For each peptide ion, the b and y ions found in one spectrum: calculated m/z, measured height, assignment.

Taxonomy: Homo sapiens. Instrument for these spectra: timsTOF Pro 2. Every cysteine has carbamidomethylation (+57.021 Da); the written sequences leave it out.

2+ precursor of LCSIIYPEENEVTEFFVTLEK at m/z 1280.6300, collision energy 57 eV
587.322 Th, 100 [b5]
589.356 Th, 87 [y5]
490.287 Th, 85 [y4]
361.154 Th, 58 [b3]
389.239 Th, 54 [y3]
474.238 Th, 47 [b4]
750.385 Th, 37 [b6]

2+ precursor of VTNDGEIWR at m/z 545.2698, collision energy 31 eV
775.373 Th, 100 [y6]
660.346 Th, 84 [y5]
889.416 Th, 59 [y7]
474.282 Th, 57 [y3]
990.464 Th, 43 [y8]
603.325 Th, 32 [y4]
361.198 Th, 30 [y2]
616.257 Th, 12 [b6]

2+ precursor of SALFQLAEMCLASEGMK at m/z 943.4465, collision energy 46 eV
335.175 Th, 100 [y3]
551.249 Th, 45 [y5]
660.372 Th, 45 [b6]
622.286 Th, 45 [y6]
1226.521 Th, 39 [y11]
1264.606 Th, 37 [b11]
895.401 Th, 36 [y8]
1151.522 Th, 33 [b10]
547.287 Th, 33 [b5]
1339.605 Th, 32 [y12]
1155.484 Th, 30 [y10]
272.160 Th, 30 [b3]
1026.442 Th, 29 [y9]
419.229 Th, 28 [b4]
735.371 Th, 24 [y7]
860.451 Th, 19 [b8]
464.217 Th, 13 [y4]
731.409 Th, 9 [b7]

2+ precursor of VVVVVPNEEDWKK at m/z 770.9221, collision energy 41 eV
1045.495 Th, 100 [y8]
298.213 Th, 64 [b3]
199.144 Th, 60 [b2]
705.357 Th, 45 [y5]
461.287 Th, 38 [y3]
397.281 Th, 35 [b4]
275.208 Th, 33 [y2]
576.314 Th, 31 [y4]
1243.632 Th, 25 [y10]
1144.563 Th, 24 [y9]
1342.700 Th, 19 [y11]
834.399 Th, 10 [y6]
948.442 Th, 10 [y7]

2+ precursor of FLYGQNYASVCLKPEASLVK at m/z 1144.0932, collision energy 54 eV
446.297 Th, 100 [y4]
359.265 Th, 99 [y3]
1416.662 Th, 53 [b12]
743.430 Th, 52 [y7]
1144.639 Th, 52 [y10]
886.409 Th, 44 [b7]
1564.840 Th, 7 [y14]

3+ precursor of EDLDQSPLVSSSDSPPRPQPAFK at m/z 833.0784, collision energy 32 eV
800.410 Th, 100 [y15²⁺]
562.814 Th, 79 [y10²⁺]
856.952 Th, 67 [y16²⁺]
707.360 Th, 66 [y13²⁺]
948.994 Th, 54 [y18²⁺]
1013.024 Th, 51 [y19²⁺]
750.876 Th, 48 [y14²⁺]
688.278 Th, 47 [b6]
1127.079 Th, 47 [y21²⁺]
462.271 Th, 46 [y4]
601.246 Th, 45 [b5]
519.298 Th, 36 [y9²⁺]
905.478 Th, 32 [y17²⁺]
940.536 Th, 29 [y8]
473.188 Th, 17 [b4]
1326.680 Th, 4 [y12]

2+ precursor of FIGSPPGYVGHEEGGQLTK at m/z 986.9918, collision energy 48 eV
489.303 Th, 100 [y4]
546.325 Th, 98 [y5]
1055.512 Th, 95 [y10]
1374.665 Th, 92 [y13]
502.266 Th, 81 [b5]
1568.770 Th, 70 [y15]
361.245 Th, 66 [y3]
819.404 Th, 64 [b8]
603.346 Th, 49 [y6]
1154.580 Th, 49 [y11]
1471.718 Th, 48 [y14]
918.472 Th, 43 [b9]
1317.643 Th, 43 [y12]
998.490 Th, 29 [y9]
861.431 Th, 18 [y8]

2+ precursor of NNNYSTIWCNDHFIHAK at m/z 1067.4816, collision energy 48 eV
807.363 Th, 100 [b7]
468.293 Th, 67 [y4]
355.209 Th, 61 [y3]
506.199 Th, 60 [b4]
752.420 Th, 38 [y6]
229.093 Th, 38 [b2]
1141.521 Th, 28 [y9]
615.361 Th, 25 [y5]
1327.600 Th, 23 [y10]
593.231 Th, 22 [b5]
1628.764 Th, 4 [y13]